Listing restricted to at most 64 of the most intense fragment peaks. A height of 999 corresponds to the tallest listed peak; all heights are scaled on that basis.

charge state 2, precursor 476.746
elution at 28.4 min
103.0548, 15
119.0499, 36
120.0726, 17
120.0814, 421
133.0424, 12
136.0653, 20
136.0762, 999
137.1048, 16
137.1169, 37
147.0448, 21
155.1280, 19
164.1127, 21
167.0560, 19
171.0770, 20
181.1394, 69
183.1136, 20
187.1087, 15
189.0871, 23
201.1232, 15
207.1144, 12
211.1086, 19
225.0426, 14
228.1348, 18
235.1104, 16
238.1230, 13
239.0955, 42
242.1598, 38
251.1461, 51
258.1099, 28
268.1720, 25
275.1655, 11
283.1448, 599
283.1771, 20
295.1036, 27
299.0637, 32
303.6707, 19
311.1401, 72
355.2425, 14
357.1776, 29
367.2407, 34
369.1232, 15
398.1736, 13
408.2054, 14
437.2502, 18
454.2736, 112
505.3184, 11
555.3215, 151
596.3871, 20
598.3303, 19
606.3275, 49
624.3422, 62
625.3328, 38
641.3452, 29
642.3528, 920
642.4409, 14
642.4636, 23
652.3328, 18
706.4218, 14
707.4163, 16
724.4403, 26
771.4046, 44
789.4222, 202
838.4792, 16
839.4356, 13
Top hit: FYSISSSR(+6.02) - 75%; alternatively YFSISSSR(+6.02) - 15%
These differ by one swap of neighbours.
Fragment assignments (top candidate):
103.0548, 15 <?>
119.0499, 36 <?>
120.0726, 17 <?>
120.0814, 421 <Imm-F>
133.0424, 12 <?>
136.0653, 20 <?>
136.0762, 999 <Imm-Y>
137.1048, 16 <?>
137.1169, 37 <?>
147.0448, 21 <?>
155.1280, 19 <?>
164.1127, 21 <y1-NH3>
167.0560, 19 <?>
171.0770, 20 <?>
181.1394, 69 <y1>
183.1136, 20 <int SI-H2O>
187.1087, 15 <?>
189.0871, 23 <?>
201.1232, 15 <int SI>
207.1144, 12 <?>
211.1086, 19 <?>
225.0426, 14 <?>
228.1348, 18 <?>
235.1104, 16 <?>
238.1230, 13 <?>
239.0955, 42 <?>
242.1598, 38 <?>
251.1461, 51 <y2-NH3>
258.1099, 28 <?>
268.1720, 25 <y2>
275.1655, 11 <?>
283.1448, 599 <a2>
283.1771, 20 <?>
295.1036, 27 <?>
299.0637, 32 <?>
303.6707, 19 <?>
311.1401, 72 <b2>
355.2425, 14 <?>
357.1776, 29 <?>
367.2407, 34 <?>
369.1232, 15 <?>
398.1736, 13 <b3>
408.2054, 14 <?>
437.2502, 18 <?>
454.2736, 112 <?>
505.3184, 11 <?>
555.3215, 151 <y5>
596.3871, 20 <?>
598.3303, 19 <?>
606.3275, 49 <?>
624.3422, 62 <y6-H2O>
625.3328, 38 <y6-NH3>
641.3452, 29 <?>
642.3528, 920 <y6>
642.4409, 14 <?>
642.4636, 23 <?>
652.3328, 18 <?>
706.4218, 14 <?>
707.4163, 16 <?>
724.4403, 26 <?>
771.4046, 44 <?>
789.4222, 202 <?>
838.4792, 16 <?>
839.4356, 13 <?>

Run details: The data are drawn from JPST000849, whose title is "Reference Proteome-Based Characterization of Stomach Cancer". Biological source: Homo sapiens. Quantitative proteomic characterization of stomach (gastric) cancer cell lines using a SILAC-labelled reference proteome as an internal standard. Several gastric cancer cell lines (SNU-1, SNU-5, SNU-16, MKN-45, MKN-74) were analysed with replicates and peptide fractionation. Sample details: strain: MKN-74; material: cells; health: stomach cancer; fraction: fraction 7. The peptides result from digestion with trypsin. Precursors were fragmented using HCD; instrument: Q Exactive.